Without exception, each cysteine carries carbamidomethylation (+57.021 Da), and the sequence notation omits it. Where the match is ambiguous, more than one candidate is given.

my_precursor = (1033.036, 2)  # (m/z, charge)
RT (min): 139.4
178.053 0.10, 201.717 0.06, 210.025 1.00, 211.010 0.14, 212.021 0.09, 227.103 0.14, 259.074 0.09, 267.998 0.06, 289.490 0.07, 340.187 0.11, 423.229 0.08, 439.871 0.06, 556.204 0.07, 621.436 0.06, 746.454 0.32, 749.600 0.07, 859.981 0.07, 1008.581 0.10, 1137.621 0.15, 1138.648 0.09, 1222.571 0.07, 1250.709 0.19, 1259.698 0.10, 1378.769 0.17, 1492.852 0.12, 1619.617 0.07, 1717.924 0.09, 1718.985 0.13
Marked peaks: 259.074 is b2-H2O, 340.187 is int PEL, 423.229 is y3, 556.204 is b5-H2O, 746.454 is y6, 1008.581 is y8, 1137.621 is y9, 1250.709 is y10, 1378.769 is y11, 1717.924 is y14
Ranked matches:
1. EM(ox)APELQLEYVPLLFTR - 90%
PTMs: oxidation on M2
Bonds covered: 7 of 16
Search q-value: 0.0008
Neutral mass: 2064.057 Da
Residues whose order the peaks leave open: E1-A3, P4-L6, Y10-V11, P12-L14, F15-R17

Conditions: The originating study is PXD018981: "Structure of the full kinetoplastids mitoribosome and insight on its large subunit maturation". Species in the dataset: Leishmania tarentolae and Trypanosoma cruzi cruzi. The peptides result from digestion with trypsin. For these measurements the instrument was Q Exactive.